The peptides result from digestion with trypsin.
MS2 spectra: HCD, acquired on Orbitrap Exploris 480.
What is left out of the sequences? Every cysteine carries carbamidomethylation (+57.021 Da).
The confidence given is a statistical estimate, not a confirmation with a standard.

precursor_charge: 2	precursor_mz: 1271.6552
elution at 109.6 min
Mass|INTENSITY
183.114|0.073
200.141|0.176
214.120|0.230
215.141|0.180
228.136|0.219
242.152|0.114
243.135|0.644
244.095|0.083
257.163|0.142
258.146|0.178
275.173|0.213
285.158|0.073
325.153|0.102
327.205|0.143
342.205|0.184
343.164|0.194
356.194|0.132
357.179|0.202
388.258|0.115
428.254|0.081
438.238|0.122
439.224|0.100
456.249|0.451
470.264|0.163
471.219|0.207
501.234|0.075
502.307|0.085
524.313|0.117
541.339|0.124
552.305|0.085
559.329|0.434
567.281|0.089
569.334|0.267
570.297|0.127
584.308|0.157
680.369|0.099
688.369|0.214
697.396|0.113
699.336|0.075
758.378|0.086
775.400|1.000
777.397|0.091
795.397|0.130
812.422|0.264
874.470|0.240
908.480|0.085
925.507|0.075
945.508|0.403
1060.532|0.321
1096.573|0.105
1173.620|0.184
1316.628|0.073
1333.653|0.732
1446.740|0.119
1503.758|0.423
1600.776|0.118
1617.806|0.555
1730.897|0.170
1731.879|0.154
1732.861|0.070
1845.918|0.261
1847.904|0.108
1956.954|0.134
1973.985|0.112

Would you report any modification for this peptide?
No, nothing to report.

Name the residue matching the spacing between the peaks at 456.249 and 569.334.
Between the peaks lies a gap of 113.085, matching leucine or isoleucine (L/I), for which the residue mass is 113.084.

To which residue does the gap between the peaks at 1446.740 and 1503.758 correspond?
Peak-to-peak difference 57.018; matches glycine (G), residue mass 57.021.

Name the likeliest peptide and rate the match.
IEVNLQDINGICLDAVSEGNIQK
Match confidence: 99%

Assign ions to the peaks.
200.14 -> internal NL-CO, 214.12 -> internal VN, 215.14 -> a2, 228.14 -> internal NL, 242.15 -> internal LQ, 243.14 -> b2, 244.10 -> internal QD, 257.16 -> y2-H2O, 258.15 -> y2-NH3, 275.17 -> y2, 285.16 -> internal ING, 325.15 -> internal EVN-H2O, 327.21 -> internal VNL, 342.21 -> b3, 343.16 -> internal EVN, 356.19 -> internal NLQ, 357.18 -> internal LQD, 388.26 -> y3, 428.25 -> a4, 438.24 -> b4-H2O, 439.22 -> b4-NH3, 456.25 -> b4, 470.26 -> internal LQDI, 502.31 -> y4, 541.34 -> a5, 552.31 -> b5-NH3, 559.33 -> y5, 569.33 -> b5, 680.37 -> b6-NH3, 688.37 -> y6, 697.40 -> b6, 758.38 -> y7-NH3, 775.40 -> y7, 795.40 -> b7-NH3, 812.42 -> b7, 874.47 -> y8, 908.48 -> b8-NH3, 925.51 -> b8, 945.51 -> y9, 1060.53 -> y10, 1096.57 -> b10, 1173.62 -> y11, 1316.63 -> y12-NH3, 1333.65 -> y12, 1446.74 -> y13, 1503.76 -> y14, 1600.78 -> y15-NH3, 1617.81 -> y15, 1730.90 -> y16, 1845.92 -> y17, 1956.95 -> y18-NH3, 1973.99 -> y18

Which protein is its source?
Apolipophorins (A0A8R2AHC4), residues 1910 to 1932; it is shared, with other genes numbering 2.

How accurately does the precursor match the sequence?
m/z calculated: 1271.6445. Resulting error: +8.4 ppm.

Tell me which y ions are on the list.
y2, y3, y4, y5, y6, y7, y8, y9, y10, y11, y12, y13, y14, y15, y16, y17 and y18.